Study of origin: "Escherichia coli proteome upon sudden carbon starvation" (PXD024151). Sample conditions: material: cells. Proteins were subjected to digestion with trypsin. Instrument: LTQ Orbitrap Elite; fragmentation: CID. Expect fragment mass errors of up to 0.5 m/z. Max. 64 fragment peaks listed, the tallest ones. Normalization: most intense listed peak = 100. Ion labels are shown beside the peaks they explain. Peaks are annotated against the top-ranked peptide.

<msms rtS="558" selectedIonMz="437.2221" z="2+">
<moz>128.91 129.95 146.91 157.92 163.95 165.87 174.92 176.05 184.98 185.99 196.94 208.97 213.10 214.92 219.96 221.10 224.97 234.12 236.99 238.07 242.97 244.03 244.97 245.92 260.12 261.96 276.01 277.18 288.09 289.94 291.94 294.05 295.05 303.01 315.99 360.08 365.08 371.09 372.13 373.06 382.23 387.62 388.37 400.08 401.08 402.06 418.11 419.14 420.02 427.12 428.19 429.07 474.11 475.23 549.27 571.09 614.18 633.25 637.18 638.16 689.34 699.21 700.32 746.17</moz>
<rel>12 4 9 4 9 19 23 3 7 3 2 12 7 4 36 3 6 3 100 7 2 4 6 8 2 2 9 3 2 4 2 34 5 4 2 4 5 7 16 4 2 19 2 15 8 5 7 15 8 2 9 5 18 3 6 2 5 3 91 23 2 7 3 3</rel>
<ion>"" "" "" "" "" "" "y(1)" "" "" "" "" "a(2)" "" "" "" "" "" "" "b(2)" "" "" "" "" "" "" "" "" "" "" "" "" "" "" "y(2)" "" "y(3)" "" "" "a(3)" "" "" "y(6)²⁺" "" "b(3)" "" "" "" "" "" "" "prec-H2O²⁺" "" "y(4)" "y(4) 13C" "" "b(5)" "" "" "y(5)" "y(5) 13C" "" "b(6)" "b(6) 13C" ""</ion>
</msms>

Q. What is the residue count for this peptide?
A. 7 residues.

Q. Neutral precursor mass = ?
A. Evaluating 2 × (m/z − 1.00728) gives 872.430 Da.

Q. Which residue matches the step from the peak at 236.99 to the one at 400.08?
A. They sit 163.09 apart, and that matches tyrosine (Y) (residue mass 163.06).

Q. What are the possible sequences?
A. VHYNGQR (99%)

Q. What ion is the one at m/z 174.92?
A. The peak at m/z 174.92 is assigned to y(1), which represents the last residue (R), charge 1+.

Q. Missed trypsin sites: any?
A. Count: 0.